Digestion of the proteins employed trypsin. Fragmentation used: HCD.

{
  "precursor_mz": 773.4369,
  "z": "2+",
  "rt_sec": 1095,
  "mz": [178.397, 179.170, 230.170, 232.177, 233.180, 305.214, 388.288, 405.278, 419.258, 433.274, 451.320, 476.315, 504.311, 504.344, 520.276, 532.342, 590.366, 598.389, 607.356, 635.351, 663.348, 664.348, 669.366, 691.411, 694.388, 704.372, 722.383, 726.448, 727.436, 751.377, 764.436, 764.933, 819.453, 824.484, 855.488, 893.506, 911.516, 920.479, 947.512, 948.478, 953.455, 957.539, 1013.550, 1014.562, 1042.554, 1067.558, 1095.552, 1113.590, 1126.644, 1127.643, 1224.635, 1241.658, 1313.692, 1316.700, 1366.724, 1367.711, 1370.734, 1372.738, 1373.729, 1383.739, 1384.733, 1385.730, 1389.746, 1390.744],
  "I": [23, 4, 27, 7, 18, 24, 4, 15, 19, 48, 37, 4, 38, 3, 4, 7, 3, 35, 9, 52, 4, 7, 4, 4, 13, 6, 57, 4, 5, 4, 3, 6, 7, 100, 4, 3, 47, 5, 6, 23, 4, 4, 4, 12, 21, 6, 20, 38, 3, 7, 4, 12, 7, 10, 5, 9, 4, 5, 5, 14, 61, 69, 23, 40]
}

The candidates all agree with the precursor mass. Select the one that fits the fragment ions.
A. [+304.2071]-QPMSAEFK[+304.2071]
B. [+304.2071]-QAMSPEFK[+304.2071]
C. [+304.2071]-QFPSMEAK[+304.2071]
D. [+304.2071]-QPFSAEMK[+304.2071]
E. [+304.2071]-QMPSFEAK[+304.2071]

Result: B, [+304.2071]-QAMSPEFK[+304.2071]. Looking at matched b and y ions, we get 7 for A, 13 for B, 5 for C, 5 for D and 4 for E.

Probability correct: 99%
Annotation: 305.214 [whole tag], 405.278 [a(1)], 433.274 [b(1)], 451.320 [y(1)], 476.315 [a(2)], 504.311 [b(2)], 598.389 [y(2)], 607.356 [a(3)], 635.351 [b(3)], 694.388 [a(4)], 704.372 [b(4)-H2O], 722.383 [b(4)], 727.436 [y(3)], 824.484 [y(4)], 893.506 [y(5)-H2O], 911.516 [y(5)], 920.479 [a(6)], 948.478 [b(6)], 1042.554 [y(6)], 1067.558 [a(7)], 1095.552 [b(7)], 1113.590 [y(7)]